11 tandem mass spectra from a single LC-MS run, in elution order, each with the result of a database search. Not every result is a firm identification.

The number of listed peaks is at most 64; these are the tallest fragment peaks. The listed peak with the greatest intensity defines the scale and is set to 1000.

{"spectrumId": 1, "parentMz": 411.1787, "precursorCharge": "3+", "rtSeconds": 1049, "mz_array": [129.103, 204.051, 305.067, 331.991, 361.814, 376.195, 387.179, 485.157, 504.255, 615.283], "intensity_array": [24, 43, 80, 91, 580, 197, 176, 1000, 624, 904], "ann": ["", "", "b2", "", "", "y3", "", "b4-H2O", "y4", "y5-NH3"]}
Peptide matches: {"HS[+79.9663]PTPQQSNR": "fairly confident"}
Chemical formula: C46H75N18O20P
Matched intensity: 75%

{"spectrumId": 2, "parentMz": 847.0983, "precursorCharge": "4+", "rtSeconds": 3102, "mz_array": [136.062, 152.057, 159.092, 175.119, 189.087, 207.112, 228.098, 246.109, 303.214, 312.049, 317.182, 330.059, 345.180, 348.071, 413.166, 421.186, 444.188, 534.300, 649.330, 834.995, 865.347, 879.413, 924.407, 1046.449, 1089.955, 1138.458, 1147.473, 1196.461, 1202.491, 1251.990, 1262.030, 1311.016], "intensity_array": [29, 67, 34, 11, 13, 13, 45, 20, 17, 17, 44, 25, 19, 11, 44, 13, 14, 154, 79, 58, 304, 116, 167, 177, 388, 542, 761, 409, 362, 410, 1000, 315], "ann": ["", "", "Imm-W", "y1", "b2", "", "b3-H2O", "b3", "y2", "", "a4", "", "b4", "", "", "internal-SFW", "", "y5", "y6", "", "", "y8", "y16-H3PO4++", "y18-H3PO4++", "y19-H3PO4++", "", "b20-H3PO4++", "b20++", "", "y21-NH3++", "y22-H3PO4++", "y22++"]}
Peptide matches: {"STGVSFWTQDSDENEQERQS[+79.9663]DTEDGSSKR": "fairly confident"}
Chemical formula: C132H202N41O62P
Matched intensity: 74%

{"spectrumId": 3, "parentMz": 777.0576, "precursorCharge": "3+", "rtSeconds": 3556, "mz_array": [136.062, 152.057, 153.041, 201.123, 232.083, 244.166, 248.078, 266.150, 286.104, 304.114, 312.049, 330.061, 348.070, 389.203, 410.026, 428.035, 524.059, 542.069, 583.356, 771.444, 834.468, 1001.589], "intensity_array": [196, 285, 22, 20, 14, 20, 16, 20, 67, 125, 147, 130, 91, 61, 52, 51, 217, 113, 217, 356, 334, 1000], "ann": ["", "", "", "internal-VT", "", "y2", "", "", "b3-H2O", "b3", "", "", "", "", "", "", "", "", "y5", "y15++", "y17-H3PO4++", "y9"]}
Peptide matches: {"TSDIFGS[+79.9663]PVTATAPLAHPNKPK": "fairly confident"}
Chemical formula: C101H162N27O34P
Matched intensity: 60%

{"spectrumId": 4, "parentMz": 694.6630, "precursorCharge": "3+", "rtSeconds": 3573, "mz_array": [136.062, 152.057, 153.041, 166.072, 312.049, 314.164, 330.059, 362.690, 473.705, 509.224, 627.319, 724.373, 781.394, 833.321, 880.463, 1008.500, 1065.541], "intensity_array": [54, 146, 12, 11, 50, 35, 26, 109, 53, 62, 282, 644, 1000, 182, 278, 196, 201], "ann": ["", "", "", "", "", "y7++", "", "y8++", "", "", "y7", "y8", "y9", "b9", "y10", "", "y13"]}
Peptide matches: {"NGS[+79.9663]PTPAGALAGGAVGPPGGPGSR": "tentative", "NGSPT[+79.9663]PAGALAGGAVGPPGGPGSR": "doubtful"}

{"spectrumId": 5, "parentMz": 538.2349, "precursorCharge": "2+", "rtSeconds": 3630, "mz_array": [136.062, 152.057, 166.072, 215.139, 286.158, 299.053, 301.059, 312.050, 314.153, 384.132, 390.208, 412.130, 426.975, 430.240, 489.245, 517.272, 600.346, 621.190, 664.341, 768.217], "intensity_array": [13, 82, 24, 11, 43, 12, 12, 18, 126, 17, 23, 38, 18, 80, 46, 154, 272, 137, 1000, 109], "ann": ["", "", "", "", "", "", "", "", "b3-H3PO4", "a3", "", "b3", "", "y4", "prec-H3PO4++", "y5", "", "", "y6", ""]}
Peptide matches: {"S[+79.9663]MIFSPASR": "fairly confident"}
Chemical formula: C43H71N12O16PS
Matched intensity: 65%

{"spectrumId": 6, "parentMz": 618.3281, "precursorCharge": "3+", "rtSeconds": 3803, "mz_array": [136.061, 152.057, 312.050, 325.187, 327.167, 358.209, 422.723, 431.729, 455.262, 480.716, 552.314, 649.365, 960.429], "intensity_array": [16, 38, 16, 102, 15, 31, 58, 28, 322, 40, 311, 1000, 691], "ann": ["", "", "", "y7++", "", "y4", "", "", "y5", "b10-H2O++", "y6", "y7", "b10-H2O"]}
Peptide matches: {"ARPTS[+79.9663]AGGLSLLPPPPGGK": "doubtful", "ARPTSAGGLS[+79.9663]LLPPPPGGK": "doubtful", "ARPT[+79.9663]SAGGLSLLPPPPGGK": "doubtful"}

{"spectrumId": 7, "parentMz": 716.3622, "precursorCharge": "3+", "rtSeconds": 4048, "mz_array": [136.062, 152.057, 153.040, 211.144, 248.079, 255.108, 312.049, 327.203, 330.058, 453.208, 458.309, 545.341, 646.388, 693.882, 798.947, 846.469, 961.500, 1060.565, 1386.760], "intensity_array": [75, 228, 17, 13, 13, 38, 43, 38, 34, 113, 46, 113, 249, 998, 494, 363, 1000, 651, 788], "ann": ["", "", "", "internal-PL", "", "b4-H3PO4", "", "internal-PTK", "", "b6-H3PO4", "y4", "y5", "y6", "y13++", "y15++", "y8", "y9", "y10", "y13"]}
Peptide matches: {"GAGS[+79.9663]PTPLPTKVDEATSGLIR": "leaning", "GAGSPT[+79.9663]PLPTKVDEATSGLIR": "doubtful"}

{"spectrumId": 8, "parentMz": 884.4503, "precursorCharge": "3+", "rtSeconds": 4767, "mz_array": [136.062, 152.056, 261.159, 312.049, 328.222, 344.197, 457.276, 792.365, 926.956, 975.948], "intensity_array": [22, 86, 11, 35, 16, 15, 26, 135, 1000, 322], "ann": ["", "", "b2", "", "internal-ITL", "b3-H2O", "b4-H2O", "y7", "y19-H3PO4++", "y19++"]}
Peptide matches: {"FITLLLPGGAQTAVRPGS[+79.9663]PSTSNMR": "tentative"}

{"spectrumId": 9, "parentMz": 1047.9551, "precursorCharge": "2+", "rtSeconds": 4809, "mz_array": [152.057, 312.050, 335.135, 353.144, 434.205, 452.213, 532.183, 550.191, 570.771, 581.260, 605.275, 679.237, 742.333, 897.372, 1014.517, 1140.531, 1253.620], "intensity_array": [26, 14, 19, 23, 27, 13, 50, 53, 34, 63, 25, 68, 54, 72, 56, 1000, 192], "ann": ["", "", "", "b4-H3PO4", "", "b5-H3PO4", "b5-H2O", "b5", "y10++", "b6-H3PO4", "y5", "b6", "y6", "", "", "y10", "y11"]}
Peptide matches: {"[-17.0265]-QAS[+79.9663]TVEYLPGMLHSNC[+57.0215]PK": "leaning", "[-17.0265]-QAST[+79.9663]VEYLPGMLHSNC[+57.0215]PK": "doubtful"}

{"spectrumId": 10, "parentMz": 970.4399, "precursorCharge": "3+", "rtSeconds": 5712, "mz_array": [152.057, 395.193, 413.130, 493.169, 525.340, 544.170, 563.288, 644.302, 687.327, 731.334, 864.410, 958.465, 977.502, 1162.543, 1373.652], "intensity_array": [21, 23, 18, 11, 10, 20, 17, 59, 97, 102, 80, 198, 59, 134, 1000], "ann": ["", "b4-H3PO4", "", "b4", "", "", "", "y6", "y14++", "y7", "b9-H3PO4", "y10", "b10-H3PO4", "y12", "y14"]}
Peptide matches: {"S[+79.9663]PLDPDSGLLSC[+57.0215]TLPNGFGGLSGPEGER": "fairly confident"}
Chemical formula: C120H190N33O47PS
Matched intensity: 95%

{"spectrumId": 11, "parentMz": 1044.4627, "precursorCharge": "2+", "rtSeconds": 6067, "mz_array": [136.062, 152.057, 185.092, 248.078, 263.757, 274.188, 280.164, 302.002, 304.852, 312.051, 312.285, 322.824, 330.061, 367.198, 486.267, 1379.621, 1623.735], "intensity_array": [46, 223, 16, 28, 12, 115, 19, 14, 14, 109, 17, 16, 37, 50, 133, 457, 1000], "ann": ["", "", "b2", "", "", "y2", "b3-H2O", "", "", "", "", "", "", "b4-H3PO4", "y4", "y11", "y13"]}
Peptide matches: {"SPLS[+79.9663]PFDTETFNWPDVR": "leaning", "S[+79.9663]PLSPFDTETFNWPDVR": "doubtful"}

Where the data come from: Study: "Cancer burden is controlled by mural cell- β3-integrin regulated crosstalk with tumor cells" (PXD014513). Species sampled: Mus musculus. Recorded for this sample: extract: TiO2 phosphopeptide enrichment. The proteins had been digested by trypsin. The mass spectrometer was Q Exactive Plus.